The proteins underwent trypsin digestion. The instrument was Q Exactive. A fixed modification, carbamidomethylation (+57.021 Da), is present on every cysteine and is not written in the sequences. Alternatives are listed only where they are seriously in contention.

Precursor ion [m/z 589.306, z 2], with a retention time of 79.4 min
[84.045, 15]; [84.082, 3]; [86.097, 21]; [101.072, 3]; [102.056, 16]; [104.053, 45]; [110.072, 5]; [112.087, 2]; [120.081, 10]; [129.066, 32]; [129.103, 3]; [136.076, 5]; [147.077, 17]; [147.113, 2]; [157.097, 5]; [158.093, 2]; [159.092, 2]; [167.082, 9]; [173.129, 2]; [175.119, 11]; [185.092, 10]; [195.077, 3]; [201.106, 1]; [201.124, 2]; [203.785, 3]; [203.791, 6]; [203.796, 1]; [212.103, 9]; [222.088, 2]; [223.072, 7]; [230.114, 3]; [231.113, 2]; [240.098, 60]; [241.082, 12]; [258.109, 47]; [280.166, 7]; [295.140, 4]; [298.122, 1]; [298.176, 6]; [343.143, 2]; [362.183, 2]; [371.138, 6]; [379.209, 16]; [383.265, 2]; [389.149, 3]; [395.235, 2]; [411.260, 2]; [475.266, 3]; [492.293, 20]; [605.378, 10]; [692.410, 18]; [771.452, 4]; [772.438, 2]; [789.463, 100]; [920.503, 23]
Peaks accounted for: 84.05 (Imm-E-H2O), 86.10 (Imm-L/I), 101.07 (Imm-Q), 102.06 (a1), 104.05 (Imm-M), 112.09 (Imm-R-NH3), 120.08 (Imm-F), 157.10 (internal-PS-CO), 158.09 (y1-NH3), 167.08 (internal-PS-H2O), 173.13 (internal-SI-CO), 175.12 (y1), 185.09 (internal-PS), 201.12 (internal-SI), 230.11 (a2), 240.10 (b2-H2O), 241.08 (b2-NH3), 258.11 (b2), 280.17 (internal-PSI-H2O), 298.18 (internal-PSI), 362.18 (y3-NH3), 371.14 (b3-H2O), 379.21 (y3), 389.15 (b3), 395.24 (y7++), 411.26 (internal-PSIL), 475.27 (y4-NH3), 492.29 (y4), 605.38 (y5), 692.41 (y6), 771.45 (y7-H2O), 772.44 (y7-NH3), 789.46 (y7), 920.50 (y8)
Plausible peptides:
#1 EQMPSILGFR: 0.99
Mods: none
Matched intensity: 82%
Backbone bonds with an ion: 7 of 9
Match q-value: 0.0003
Measured neutral mass: 1176.597 Da